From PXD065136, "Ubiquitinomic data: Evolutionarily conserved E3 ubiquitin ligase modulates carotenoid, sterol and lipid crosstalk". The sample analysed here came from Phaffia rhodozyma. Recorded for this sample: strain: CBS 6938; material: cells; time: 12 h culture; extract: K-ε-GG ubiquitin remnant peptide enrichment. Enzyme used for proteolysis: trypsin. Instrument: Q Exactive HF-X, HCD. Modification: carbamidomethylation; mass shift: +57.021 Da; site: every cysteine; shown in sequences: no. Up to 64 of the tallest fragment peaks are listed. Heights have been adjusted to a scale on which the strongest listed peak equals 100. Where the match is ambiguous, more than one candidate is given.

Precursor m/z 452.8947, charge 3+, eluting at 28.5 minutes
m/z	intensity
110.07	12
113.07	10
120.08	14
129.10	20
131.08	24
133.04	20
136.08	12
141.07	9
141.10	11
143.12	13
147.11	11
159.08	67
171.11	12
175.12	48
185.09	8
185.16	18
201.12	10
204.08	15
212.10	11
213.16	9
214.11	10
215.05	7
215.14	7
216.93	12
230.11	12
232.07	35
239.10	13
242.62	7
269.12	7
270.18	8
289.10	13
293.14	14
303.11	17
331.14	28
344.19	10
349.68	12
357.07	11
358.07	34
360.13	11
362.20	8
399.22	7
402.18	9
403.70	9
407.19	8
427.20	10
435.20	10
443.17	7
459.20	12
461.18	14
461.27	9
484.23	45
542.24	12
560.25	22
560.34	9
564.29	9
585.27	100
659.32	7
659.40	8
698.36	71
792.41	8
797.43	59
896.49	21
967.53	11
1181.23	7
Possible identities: {"TGACAVVITGHDR": 0.99}
Mods: only the fixed ones
Formula: C55H93N19O19S
Precursor error: +0.5 ppm
Intensity explained: 75%
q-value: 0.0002
Species: Phaffia rhodozyma
Neutral mass: 1355.662 Da
Fragment ions: y5 (585.27), y6 (698.36), b2 (159.08), y7 (797.43), y1 (175.12), y4 (484.23), AC internal (232.07), CAV internal (331.14), a2 (131.08), b6 (560.25), y8 (896.49), Imm-C(cam) (133.04), VI-CO internal (185.16), ACA internal (303.11), AC-CO internal (204.08), y5^2+ (293.14), b5 (461.18), GAC internal (289.10), AV-CO internal (143.12), b6-H2O (542.24), Imm-H (110.07), y6^2+ (349.68), b3 (230.11), AV internal (171.11), GACA internal (360.13), y9 (967.53), b3-H2O (212.10), y3 (427.20), y3^2+ (214.11), b2-H2O (141.07), VI internal (213.16), ACAV internal (402.18), y10^2+ (564.29), AVV internal (270.18), y7^2+ (399.22), y4^2+ (242.62), IT internal (215.14), b7 (659.32), b5-H2O (443.17)